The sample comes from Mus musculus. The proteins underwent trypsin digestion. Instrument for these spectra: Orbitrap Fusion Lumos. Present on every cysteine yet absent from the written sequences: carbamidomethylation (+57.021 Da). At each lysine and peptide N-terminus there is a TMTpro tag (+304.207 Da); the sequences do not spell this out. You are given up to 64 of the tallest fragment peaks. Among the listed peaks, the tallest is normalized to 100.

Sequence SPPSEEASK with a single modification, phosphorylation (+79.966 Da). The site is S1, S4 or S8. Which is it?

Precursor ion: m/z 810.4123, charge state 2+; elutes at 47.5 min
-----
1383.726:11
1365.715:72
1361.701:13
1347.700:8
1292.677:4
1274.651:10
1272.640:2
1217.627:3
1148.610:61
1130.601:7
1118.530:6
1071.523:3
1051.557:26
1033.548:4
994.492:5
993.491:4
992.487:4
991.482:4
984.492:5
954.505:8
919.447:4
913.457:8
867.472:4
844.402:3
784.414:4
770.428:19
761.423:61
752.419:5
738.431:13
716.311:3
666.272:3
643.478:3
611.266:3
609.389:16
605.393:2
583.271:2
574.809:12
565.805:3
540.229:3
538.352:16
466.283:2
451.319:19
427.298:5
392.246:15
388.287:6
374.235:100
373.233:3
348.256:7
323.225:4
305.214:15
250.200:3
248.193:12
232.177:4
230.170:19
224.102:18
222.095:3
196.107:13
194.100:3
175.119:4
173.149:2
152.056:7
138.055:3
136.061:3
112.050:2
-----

The location is S1: S[Phospho]PPSEEASK. Judged by y8++ at 574.809, y7 at 1051.557 and y8 at 1148.610, the fit is to S1 and not to S4. The ions y2 at 538.352, y7 at 1051.557 and y8 at 1148.610 fit S1 and not S8.

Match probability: 0.99
Assignments:
ion	m/z
p-H3PO4++	761.42
y8	1148.61
y7	1051.56
y1	451.32
y2	538.35
y3	609.39
cleaved tag	305.21
y4	738.43
y8++	574.81
y6	954.51
b6-H3PO4	913.46
y8-H2O	1130.60
b7-H3PO4	984.49
b5-H3PO4	784.41
y5	867.47
y7-H2O	1033.55
b8-H3PO4	1071.52
internal PPSEEA	611.27
internal PPSEE	540.23
y8-H2O++	565.81